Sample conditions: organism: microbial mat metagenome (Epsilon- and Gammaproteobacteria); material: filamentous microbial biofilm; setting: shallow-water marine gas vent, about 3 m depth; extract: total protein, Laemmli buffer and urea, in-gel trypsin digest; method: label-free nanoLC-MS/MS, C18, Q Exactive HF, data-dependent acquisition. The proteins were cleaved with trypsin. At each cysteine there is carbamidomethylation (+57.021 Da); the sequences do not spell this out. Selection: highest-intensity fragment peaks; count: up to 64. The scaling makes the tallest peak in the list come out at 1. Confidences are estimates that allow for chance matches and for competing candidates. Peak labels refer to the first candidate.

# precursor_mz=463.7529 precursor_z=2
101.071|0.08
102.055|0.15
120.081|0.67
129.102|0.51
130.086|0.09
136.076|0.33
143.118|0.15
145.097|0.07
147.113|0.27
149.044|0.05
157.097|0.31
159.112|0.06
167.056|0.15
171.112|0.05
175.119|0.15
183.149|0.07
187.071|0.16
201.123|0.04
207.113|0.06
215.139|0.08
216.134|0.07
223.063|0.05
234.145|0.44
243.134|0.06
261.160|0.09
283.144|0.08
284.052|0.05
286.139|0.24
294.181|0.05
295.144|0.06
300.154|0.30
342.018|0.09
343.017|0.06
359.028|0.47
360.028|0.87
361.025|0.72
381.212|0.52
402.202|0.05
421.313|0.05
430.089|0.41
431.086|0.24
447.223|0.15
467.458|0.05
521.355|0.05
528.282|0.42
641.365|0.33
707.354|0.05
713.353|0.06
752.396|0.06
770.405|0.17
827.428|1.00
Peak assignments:
y1 +K: 147.113
y2 +S: 234.145
y3 +F: 381.212
y4 +F: 528.282
y5 +I: 641.365
y6 +E: 770.405
y7 +G: 827.428
b2 +VG: 157.097
b3 +E: 286.139
y1-NH3: 130.086
y2-H2O: 216.134
y6-H2O: 752.396
a2: 129.102
GE internal: 187.071
EI-CO internal: 215.139
EI internal: 243.134
IF internal: 261.160
FF internal: 295.144
GEI internal: 300.154
GEIF internal: 447.223
imm(E): 102.055
imm(F): 120.081
Matches:
1. VGEIFFSK: 55%
2. VGELFFSK: 45%
Mass alone cannot separate the I and L versions.
Measured neutral mass: 925.491 Da